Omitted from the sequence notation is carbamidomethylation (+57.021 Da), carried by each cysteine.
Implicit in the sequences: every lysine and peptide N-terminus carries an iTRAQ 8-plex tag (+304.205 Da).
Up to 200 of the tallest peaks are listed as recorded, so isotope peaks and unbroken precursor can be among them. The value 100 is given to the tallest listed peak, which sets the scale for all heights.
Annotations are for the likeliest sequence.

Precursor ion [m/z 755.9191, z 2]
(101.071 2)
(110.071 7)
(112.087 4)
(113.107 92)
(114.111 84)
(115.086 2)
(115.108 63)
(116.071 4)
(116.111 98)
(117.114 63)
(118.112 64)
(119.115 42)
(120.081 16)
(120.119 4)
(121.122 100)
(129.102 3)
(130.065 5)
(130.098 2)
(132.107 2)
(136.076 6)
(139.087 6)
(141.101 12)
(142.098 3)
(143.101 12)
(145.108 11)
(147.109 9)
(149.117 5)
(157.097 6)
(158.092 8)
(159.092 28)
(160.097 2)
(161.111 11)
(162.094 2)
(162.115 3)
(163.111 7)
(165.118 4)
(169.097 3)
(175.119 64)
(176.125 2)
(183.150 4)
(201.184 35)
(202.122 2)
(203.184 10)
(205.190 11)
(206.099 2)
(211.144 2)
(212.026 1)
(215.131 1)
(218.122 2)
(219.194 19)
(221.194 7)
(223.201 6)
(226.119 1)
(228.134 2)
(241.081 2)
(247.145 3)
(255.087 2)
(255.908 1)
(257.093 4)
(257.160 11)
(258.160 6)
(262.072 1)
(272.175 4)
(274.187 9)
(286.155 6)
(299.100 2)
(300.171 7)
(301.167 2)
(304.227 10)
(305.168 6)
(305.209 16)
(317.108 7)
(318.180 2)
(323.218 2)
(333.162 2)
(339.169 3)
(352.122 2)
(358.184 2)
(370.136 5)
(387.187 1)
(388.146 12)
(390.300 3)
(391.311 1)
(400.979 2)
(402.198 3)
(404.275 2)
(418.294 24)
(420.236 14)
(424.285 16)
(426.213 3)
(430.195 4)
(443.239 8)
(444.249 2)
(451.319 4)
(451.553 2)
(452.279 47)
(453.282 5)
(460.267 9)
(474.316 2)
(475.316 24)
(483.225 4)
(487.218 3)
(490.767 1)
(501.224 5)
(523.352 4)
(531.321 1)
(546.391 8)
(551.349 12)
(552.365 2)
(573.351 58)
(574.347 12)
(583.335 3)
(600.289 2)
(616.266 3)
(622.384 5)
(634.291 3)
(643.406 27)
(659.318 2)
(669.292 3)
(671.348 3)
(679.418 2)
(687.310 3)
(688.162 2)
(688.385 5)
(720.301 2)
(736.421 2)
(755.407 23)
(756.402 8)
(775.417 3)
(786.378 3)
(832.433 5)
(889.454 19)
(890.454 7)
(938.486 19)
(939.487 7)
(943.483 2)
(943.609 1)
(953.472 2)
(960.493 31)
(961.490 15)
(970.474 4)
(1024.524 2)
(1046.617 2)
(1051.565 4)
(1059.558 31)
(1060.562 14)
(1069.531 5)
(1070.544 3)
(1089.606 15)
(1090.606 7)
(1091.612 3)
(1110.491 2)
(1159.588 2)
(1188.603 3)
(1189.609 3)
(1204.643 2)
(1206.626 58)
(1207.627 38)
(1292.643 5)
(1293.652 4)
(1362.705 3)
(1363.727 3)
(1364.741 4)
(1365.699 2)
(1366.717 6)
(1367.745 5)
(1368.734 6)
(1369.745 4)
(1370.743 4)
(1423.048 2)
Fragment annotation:
m/z 175.119: y1
m/z 274.187: y2
m/z 460.267: y3
m/z 573.351: y4
m/z 688.385: y5
m/z 775.417: y6
m/z 832.433: y7
m/z 889.454: y8
m/z 960.493: y9
m/z 1059.558: y10
m/z 452.279: b1
m/z 551.349: b2
m/z 622.384: b3
m/z 679.418: b4
m/z 736.421: b5
m/z 938.486: b7
m/z 1051.565: b8
m/z 158.092: y1-NH3
m/z 257.160: y2-NH3
m/z 443.239: y3-NH3
m/z 671.348: y5-NH3
m/z 424.285: a1
m/z 523.352: a2
m/z 228.134: int VAG
m/z 258.160: int WV-CO
m/z 272.175: int LW-CO
m/z 286.155: int WV
m/z 300.171: int LW
m/z 317.108: int GGSD
m/z 112.087: R-NH3 immonium
m/z 159.092: W immonium
m/z 113.107: reporter ion
m/z 114.111: reporter ion
m/z 115.108: reporter ion
m/z 116.111: reporter ion
m/z 117.114: reporter ion
m/z 118.112: reporter ion
m/z 119.115: reporter ion
m/z 120.119: reporter ion
m/z 121.122: reporter ion
m/z 160.097: W immonium+i
m/z 453.282: b1+i
m/z 890.454: y8+i
m/z 939.487: b7+i
m/z 961.490: y9+i
m/z 1060.562: y10+i
Best match: FVAGGSDLWVR
Certainty: confident, 99%
Modifications: only the fixed ones; Molecular formula: C63[13C]7H107N18[15N]O18; Monoisotopic mass: 1509.8247 Da; Precursor error: -0.7 ppm; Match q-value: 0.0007; Taxon: Phaeodactylum tricornutum; Precursor neutral mass: 1509.824 Da

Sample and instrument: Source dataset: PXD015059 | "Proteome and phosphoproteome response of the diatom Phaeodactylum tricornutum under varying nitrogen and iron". The analysed material came from Phaeodactylum tricornutum. The sample: material: cells. The digesting enzyme was trypsin. The instrument was LTQ Orbitrap Velos.